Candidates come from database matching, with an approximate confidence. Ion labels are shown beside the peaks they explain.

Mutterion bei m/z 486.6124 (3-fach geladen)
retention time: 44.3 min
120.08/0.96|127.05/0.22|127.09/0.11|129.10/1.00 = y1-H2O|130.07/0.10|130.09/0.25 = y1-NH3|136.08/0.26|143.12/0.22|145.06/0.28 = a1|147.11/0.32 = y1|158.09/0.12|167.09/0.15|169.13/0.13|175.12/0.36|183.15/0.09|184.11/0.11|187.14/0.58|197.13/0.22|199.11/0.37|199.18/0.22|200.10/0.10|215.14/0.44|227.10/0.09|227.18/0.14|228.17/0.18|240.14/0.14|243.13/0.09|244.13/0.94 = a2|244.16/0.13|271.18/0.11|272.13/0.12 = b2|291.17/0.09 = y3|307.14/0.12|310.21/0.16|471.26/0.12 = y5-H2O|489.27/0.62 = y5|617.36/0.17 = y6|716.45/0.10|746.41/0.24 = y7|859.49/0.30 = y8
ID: D(cam)VLTIIEKPTGSK
Chance of being right: 50%
Other contenders: (cam)-DVLTIIEKPTGSK (confidence 25%)
Positional isomers that this scan does not fully resolve.

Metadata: The peptides result from digestion with trypsin. Spectra from Q Exactive HF, fragmentation method HCD.